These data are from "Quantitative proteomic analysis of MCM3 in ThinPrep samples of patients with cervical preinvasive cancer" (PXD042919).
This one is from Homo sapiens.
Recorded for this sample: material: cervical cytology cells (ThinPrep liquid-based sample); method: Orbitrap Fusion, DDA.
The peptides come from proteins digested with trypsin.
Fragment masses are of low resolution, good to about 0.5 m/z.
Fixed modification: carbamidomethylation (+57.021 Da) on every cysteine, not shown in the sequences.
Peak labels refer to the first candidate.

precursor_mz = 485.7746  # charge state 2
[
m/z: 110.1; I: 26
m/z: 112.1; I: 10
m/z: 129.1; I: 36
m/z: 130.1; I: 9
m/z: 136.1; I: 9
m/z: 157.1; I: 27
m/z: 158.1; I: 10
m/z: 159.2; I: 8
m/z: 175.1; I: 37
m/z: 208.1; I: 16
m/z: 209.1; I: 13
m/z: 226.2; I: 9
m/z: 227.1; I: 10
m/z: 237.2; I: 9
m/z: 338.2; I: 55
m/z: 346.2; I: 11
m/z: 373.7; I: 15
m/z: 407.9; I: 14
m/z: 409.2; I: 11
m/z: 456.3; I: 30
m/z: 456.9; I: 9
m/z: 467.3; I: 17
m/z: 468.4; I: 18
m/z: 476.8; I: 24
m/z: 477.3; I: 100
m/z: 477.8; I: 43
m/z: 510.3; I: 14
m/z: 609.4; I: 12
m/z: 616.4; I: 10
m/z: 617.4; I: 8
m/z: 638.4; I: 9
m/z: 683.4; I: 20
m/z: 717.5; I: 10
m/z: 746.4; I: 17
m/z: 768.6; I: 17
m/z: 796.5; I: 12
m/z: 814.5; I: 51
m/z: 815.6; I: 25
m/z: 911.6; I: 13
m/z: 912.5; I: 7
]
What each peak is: y1 175.1, y6 717.5, y7 814.5, y7²⁺ 407.9, b4 468.4, b6 683.4, b7 796.5, y1-H2O 157.1, b2-NH3 237.2, a1 129.1, a2 226.2, precursor-H2O²⁺ 476.8, y7 13C 815.6
Candidates, best first: {"RPAE(+14.02)TNLR": "85%", "another sequence or form": "15%"}
Calculated mass: 969.5356 Da
Mass error: -1.0 ppm
Share of listed intensity explained: 36%
Backbone bonds with an ion: 5 of 7
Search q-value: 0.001
Source protein: Glutamine synthetase (GLUL, P15104)
Taxon: Homo sapiens
Measured neutral mass: 969.535 Da
Order not shown by the fragments: A3-E4, T5-N6